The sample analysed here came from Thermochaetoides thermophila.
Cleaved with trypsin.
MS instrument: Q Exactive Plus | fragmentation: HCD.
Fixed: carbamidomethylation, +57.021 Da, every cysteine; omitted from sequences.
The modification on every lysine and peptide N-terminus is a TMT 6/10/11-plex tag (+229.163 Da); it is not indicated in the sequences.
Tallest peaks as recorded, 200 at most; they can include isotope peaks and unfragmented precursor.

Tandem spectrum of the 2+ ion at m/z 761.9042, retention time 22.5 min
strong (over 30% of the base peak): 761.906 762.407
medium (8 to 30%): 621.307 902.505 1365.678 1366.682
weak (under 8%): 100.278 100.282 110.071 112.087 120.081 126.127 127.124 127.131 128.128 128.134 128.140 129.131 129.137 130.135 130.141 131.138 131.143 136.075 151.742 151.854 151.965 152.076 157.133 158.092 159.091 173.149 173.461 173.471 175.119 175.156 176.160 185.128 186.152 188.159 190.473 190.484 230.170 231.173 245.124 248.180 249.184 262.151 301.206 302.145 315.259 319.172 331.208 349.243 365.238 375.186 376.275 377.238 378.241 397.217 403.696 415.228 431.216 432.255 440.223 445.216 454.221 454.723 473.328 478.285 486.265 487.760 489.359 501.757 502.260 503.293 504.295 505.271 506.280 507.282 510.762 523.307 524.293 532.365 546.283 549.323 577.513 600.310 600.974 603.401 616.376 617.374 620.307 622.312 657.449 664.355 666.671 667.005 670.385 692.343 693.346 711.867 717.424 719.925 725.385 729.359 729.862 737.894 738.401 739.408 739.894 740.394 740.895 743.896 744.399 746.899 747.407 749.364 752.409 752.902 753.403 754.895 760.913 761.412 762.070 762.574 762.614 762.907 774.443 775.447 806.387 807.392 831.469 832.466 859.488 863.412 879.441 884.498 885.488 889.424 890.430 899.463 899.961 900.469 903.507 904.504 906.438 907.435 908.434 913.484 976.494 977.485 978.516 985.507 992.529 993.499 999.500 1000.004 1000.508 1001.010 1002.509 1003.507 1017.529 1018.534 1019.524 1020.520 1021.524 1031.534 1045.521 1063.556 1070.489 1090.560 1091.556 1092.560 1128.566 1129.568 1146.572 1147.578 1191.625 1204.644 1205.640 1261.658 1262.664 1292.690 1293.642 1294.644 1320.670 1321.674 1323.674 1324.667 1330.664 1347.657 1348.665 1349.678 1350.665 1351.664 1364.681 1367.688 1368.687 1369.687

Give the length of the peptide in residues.
Peptide length = 13 residues.

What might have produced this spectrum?
FEDAGGTLALGSR 0.99

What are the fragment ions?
{"112.087": "immonium R-NH3", "120.081": "immonium F", "126.127": "reporter ion", "127.124": "reporter ion", "127.131": "reporter ion", "128.128": "reporter ion", "128.134": "reporter ion", "128.140": "reporter ion", "129.131": "reporter ion", "129.137": "reporter ion", "130.135": "reporter ion", "130.141": "reporter ion", "131.138": "reporter ion", "131.143": "reporter ion", "157.133": "internal LA-CO", "158.092": "y1-NH3", "175.119": "y1", "185.128": "internal LA", "230.170": "whole tag", "231.173": "whole tag M+1", "245.124": "y2-NH3", "262.151": "y2", "302.145": "y3-NH3", "319.172": "y3", "349.243": "a1", "377.238": "b1", "378.241": "b1 M+1", "415.228": "y4-NH3", "432.255": "y4", "478.285": "a2", "486.265": "y5-NH3", "503.293": "y5", "504.295": "y5 M+1", "506.280": "b2", "507.282": "b2 M+1", "616.376": "y6", "617.374": "y6 M+1", "621.307": "b3", "622.312": "b3 M+1", "692.343": "b4", "693.346": "b4 M+1", "717.424": "y7", "749.364": "b5", "752.902": "precursor-H2O++", "753.403": "precursor-H2O++ M+1", "761.906": "precursor++", "762.407": "precursor++ M+1", "762.907": "precursor++ M+2", "774.443": "y8", "775.447": "y8 M+1", "806.387": "b6", "807.392": "b6 M+1", "831.469": "y9", "832.466": "y9 M+1", "879.441": "a7", "884.498": "y10-H2O", "889.424": "b7-H2O", "890.430": "b7-H2O M+1", "902.505": "y10", "903.507": "y10 M+1", "904.504": "y10 M+2", "907.435": "b7", "908.434": "b7 M+1", "992.529": "a8", "1002.509": "b8-H2O", "1003.507": "b8-H2O M+1", "1017.529": "y11", "1018.534": "y11 M+1", "1020.520": "b8", "1021.524": "b8 M+1", "1063.556": "a9", "1091.556": "b9", "1092.560": "b9 M+1", "1128.566": "y12-H2O", "1129.568": "y12-H2O M+1", "1146.572": "y12", "1147.578": "y12 M+1", "1204.644": "b10", "1205.640": "b10 M+1", "1261.658": "b11", "1262.664": "b11 M+1"}

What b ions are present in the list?
b1, b2, b3, b4, b5, b6, b7, b8, b9, b10 and b11.

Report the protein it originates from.
L-2-hydroxyglutarate dehydrogenase, mitochondrial (CTHT_0033760, G0S5V5, Chaetomium thermophilum), residues 225 to 237.

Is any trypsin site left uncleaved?
None.

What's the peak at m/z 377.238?
Ion b1 is the peak at m/z 377.238: the first residue (F), charge 1+.